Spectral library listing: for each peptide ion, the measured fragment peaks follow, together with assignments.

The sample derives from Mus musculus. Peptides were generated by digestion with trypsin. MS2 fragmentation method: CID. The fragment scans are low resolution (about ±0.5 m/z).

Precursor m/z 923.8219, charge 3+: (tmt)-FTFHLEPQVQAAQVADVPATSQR
x=615.56 y=3.33
x=659.09 y=42.46 = y6
x=660.08 y=26.76
x=661.16 y=4.89
x=665.25 y=7.70
x=728.98 y=10.23 = b10 2+
x=729.91 y=5.05
x=758.21 y=9.49 = y7
x=759.20 y=4.67 = y7 M+1
x=764.74 y=23.30 = y21 3+ or b11 2+
x=799.97 y=14.07 = b12 2+
x=800.73 y=9.47
x=864.42 y=48.66 = b13 2+
x=873.25 y=10.71 = y8
x=874.23 y=8.14
x=875.46 y=8.16 = b5
x=883.35 y=7.86 = y17 2+
x=884.10 y=12.02
x=889.00 y=17.22
x=891.72 y=2.67
x=913.51 y=25.10 = b14 2+
x=914.39 y=28.34
x=944.18 y=20.50 = y9
x=945.23 y=22.11
x=946.25 y=4.86
x=948.94 y=12.37 = b15 2+
x=949.86 y=18.79
x=1004.22 y=10.81 = b6 or y19 2+
x=1005.26 y=14.54
x=1007.00 y=44.85 = b16 2+
x=1008.41 y=3.61
x=1043.25 y=7.37 = y10
x=1044.28 y=7.92
x=1056.62 y=100.00
x=1171.25 y=3.84 = y11
x=1172.26 y=5.51
x=1191.04 y=3.92
x=1242.27 y=3.43 = y12
x=1243.43 y=4.86
x=1314.35 y=2.97
Estimated probability: 0.99

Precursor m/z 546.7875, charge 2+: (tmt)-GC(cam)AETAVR
x=175.19 y=5.42 = y1
x=230.29 y=2.17
x=237.22 y=2.79
x=365.76 y=3.09
x=401.35 y=7.56
x=446.19 y=18.32 = y4
x=447.18 y=3.85 = b2
x=473.30 y=10.96
x=474.33 y=2.34
x=494.19 y=9.22
x=500.13 y=3.90 = b3-H2O
x=501.19 y=6.83 = b3-NH3
x=511.64 y=3.39
x=514.27 y=2.54
x=514.89 y=43.02
x=516.15 y=9.78
x=518.25 y=2.90 = b3
x=520.43 y=100.00
x=524.98 y=7.70
x=526.34 y=3.36
x=529.03 y=4.35
x=529.90 y=9.00
x=535.95 y=14.71
x=538.00 y=28.37 = p-H2O 2+
x=540.62 y=3.13
x=619.34 y=2.44
x=647.13 y=19.35 = b4
x=730.39 y=2.27 = b5-H2O
x=748.23 y=4.04 = b5
x=802.88 y=2.09
x=806.38 y=2.25 = y7
x=819.25 y=14.78 = b6
x=820.37 y=3.22 = b6 M+1
x=863.34 y=3.39
x=918.37 y=12.70 = b7
x=934.28 y=3.88
x=935.28 y=8.45
x=936.27 y=5.52
x=937.32 y=7.35
x=938.38 y=4.82
Estimated probability: 0.99

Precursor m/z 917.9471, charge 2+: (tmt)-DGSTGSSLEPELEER
x=304.23 y=10.63 = y2
x=345.18 y=12.13 = b1
x=489.21 y=4.52 = b3
x=546.22 y=23.36 = y4
x=590.17 y=4.54 = b4
x=647.23 y=4.11 = b5
x=734.24 y=5.48 = b6
x=755.26 y=6.08 = y6-NH3
x=772.23 y=84.18 = y6
x=773.24 y=9.69 = y6 M+1
x=803.29 y=5.48 = b7-H2O
x=821.17 y=7.80 = b7
x=882.39 y=6.34
x=885.34 y=6.37
x=886.97 y=4.32
x=895.75 y=7.43
x=896.62 y=11.59
x=899.83 y=12.98
x=901.28 y=11.82 = y7
x=902.82 y=8.86
x=908.92 y=50.63 = p-H2O 2+
x=934.29 y=12.18 = b8
x=1014.39 y=4.58 = y8
x=1035.21 y=4.57
x=1045.32 y=4.72 = b9-H2O
x=1063.44 y=100.00 = b9
x=1064.78 y=5.28
x=1101.70 y=7.95 = y9
x=1188.43 y=6.40 = y10
x=1245.61 y=13.15 = y11
x=1289.65 y=23.77 = b11
x=1346.52 y=10.01 = y12
x=1402.49 y=5.34 = b12
x=1490.79 y=28.83 = y14
x=1531.67 y=25.39 = b13
x=1660.62 y=17.00 = b14
x=1677.67 y=10.50
x=1678.61 y=4.52
x=1679.61 y=6.12
x=1680.63 y=6.28
Estimated probability: 0.99

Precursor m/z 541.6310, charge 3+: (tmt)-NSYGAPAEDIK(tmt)
x=376.16 y=49.41 = y1
x=377.18 y=14.28 = y1 M+1
x=378.25 y=2.11
x=410.15 y=2.06
x=412.94 y=3.09
x=442.05 y=1.92
x=451.25 y=15.01 = y6 2+
x=458.43 y=2.63
x=488.08 y=1.88
x=489.18 y=19.13 = y2
x=490.12 y=9.78
x=491.17 y=2.36
x=506.38 y=5.03
x=510.17 y=7.45
x=511.38 y=1.92
x=515.15 y=3.11 = y8 2+
x=520.45 y=4.64
x=521.52 y=2.23
x=523.79 y=37.74
x=525.81 y=2.39
x=526.60 y=3.16
x=527.37 y=2.80
x=529.42 y=1.57
x=531.71 y=20.59
x=534.42 y=3.23
x=535.30 y=21.73
x=557.94 y=1.79
x=560.25 y=3.03
x=561.15 y=2.38
x=561.89 y=4.53
x=567.22 y=63.92
x=604.17 y=4.43 = y3
x=610.08 y=1.82
x=623.85 y=100.00 = b10 2+
x=677.61 y=2.10
x=702.23 y=2.24
x=703.24 y=1.69
x=722.13 y=11.31 = b5
x=723.19 y=2.35 = b5 M+1
x=733.14 y=1.73
Estimated probability: 0.99

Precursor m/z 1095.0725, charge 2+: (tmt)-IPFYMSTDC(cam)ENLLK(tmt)
x=343.20 y=2.69 = b1
x=376.20 y=2.37 = y1
x=489.21 y=1.22 = y2
x=539.22 y=2.12
x=716.32 y=2.40 = y4
x=881.23 y=1.78
x=914.71 y=1.22
x=923.90 y=5.65 = y13 2+
x=1005.37 y=6.25 = y6
x=1040.41 y=2.97
x=1042.45 y=4.02
x=1048.02 y=1.85
x=1052.65 y=28.20
x=1059.98 y=1.70
x=1062.92 y=2.08
x=1063.91 y=8.66
x=1065.09 y=1.42
x=1068.53 y=100.00
x=1071.03 y=1.45
x=1072.89 y=2.96
x=1073.70 y=1.49
x=1074.62 y=2.30
x=1076.83 y=2.57
x=1085.77 y=2.02 = p-H2O 2+
x=1086.51 y=1.56
x=1120.46 y=2.06 = y7
x=1176.38 y=1.49
x=1184.48 y=4.35 = b8
x=1204.39 y=2.91 = y8-NH3
x=1221.29 y=1.37
x=1229.06 y=2.28
x=1308.44 y=2.63 = y9
x=1439.42 y=2.44 = y10
x=1529.58 y=1.83
x=1602.52 y=1.43
x=1754.49 y=1.26
x=1813.68 y=2.25 = b13
x=1846.55 y=18.23 = y13
x=1847.51 y=5.49 = y13 M+1
x=1848.35 y=1.43
Estimated probability: 0.99